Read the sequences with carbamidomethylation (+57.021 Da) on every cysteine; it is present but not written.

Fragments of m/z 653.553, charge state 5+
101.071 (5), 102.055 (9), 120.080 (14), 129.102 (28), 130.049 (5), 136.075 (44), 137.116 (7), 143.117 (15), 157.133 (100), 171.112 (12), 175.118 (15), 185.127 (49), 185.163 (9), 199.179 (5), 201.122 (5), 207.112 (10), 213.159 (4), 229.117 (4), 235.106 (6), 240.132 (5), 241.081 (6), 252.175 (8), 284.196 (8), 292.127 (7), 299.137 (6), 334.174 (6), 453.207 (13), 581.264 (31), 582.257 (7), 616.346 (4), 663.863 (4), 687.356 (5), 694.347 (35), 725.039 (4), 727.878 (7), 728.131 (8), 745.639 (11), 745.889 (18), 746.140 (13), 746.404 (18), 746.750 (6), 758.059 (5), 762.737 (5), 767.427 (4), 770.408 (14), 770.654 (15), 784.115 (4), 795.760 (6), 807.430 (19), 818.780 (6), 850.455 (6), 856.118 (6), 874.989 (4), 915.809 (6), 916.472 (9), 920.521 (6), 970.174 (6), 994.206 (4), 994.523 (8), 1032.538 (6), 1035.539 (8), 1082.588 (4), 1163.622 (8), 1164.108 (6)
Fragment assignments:
y_1+ +R: 175.118
y_3+ +YD: 453.207
y_4+ +Q: 581.264
y_5+ +I: 694.347
y_6+ +L: 807.430
y_7+ +I: 920.521
y_8+ +D: 1035.539
y_9+ +K: 1163.622
y_12++ +KEI: 767.427
y_14++ +SK: 874.989
y_17++ +DEA: 1032.538
y_20+++ +KYV: 818.780
y_22+++ +YQ: 915.809
y_23+++ +Y: 970.174
b_2+ +AL: 185.127
b_3+ +V: 284.196
b_9-H2O+: 1082.588
a_2+: 157.133
int VA-CO: 143.117
int VA: 171.112
int LV-CO: 185.163
int DI-CO: 201.122
int AY-CO: 207.112
int LV: 213.159
int DI: 229.117
int AY: 235.106
int YQ: 292.127
int VAY: 334.174
immonium Q: 101.071
immonium E: 102.055
immonium Y: 136.075
Proposed peptide: ALVAYYQKYVDEASKKEIKDILIQYDR isolated at M+1
Reliability: 90%
PTMs: none | Calculated monoisotopic mass: 3261.7285 Da | Explained intensity: 63% | Source protein: Small ribosomal subunit protein uS9 (RPS16, P62249) | Taxon: Homo sapiens | Neutral mass: 3262.729 Da (M+1 peak) | Stretches of unproven order: A1-L2, Y6-Q7, K8-V10, D11-A13, S14-K15, K16-I18, Y25-D26

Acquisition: The sample originates from Homo sapiens. Sample conditions: material: cell lysate; method: SILAC, Q Exactive; silac pair: MCF-10A vs MCF-7. Cleavage enzyme: trypsin. Fragmentation mode: HCD.